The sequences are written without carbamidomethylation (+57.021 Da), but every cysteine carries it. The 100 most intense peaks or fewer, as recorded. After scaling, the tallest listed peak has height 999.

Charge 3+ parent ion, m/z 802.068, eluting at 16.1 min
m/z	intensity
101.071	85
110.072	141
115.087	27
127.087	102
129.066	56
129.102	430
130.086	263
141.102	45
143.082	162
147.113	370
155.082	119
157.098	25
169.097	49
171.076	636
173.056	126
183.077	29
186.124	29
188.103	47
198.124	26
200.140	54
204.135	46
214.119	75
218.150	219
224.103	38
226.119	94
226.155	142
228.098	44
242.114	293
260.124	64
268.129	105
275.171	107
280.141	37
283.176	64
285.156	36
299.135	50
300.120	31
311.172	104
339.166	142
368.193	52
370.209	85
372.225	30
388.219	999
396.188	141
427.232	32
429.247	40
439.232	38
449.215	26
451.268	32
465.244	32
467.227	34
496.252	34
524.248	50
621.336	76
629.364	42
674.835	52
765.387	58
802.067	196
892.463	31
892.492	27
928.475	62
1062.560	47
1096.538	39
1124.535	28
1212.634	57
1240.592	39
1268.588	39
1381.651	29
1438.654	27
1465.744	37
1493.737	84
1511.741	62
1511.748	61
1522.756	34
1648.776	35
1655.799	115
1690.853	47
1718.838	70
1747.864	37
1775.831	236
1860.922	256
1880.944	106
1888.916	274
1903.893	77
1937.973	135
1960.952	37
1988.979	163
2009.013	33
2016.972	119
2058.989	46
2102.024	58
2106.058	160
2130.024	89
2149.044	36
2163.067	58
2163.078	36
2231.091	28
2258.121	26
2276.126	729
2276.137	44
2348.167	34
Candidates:
1. GAP(ox)GPAGPKGSP(ox)GEAGRP(ox)GEAGLP(ox)GAK (0.75)
Observed mass: 2403.182 Da
What each peak is:
- 388.219: y4+
- 2276.126: y25+
- 171.076: int. P(ox)G
- 129.102: y1-H2O+
- 147.113: y1+
- 242.114: b3+
- 130.086: y1-NH3+
- 1775.831: b20+
- 218.150: y2+
- 802.067: precursor+++
- 1988.979: a23+
- 143.082: int. P(ox)G-CO
- 2106.058: y23+
- 339.166: int. AP(ox)GP
- 226.155: int. PK
- 396.188: b5+
- 1937.973: y21+
- 2016.972: b23+
- 155.082: int. GP
- 1655.799: y18+
- 275.171: y3+
- 1880.944: y20+
- 268.129: int. P(ox)GP
- 127.087: int. GP-CO
- 226.119: int. GPA
- 2130.024: b24+
- 101.071: a2+
- 370.209: y4-H2O+
- 1493.737: y16-H2O+
- 1903.893: b22+
- 214.119: a3+
- 283.176: int. GPK
- 928.475: y10+
- 1511.748: y16+
- 2102.024: a24+
- 1212.634: y13+
- 129.066: b2+
- 200.140: y2-H2O+
- 368.193: a5+
- 299.135: b4+
- 524.248: b7+
- 169.097: int. PA
- 141.102: int. PA-CO
- 629.364: y7+
- 439.232: a6+
- 224.103: b3-H2O+
- 2163.078: y24+
- 496.252: a7+
- 467.227: b6+
- 2009.013: y22+
- 451.268: int. PAGPK
- 300.120: int. P(ox)GE
- 186.124: int. KG
- 449.215: b6-H2O+

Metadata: Species sampled: Equus caballus. Sample details: material: superficial digital flexor tendon fascicles; time: 1-2 years. Protease for the digest: trypsin. Run on Q Exactive.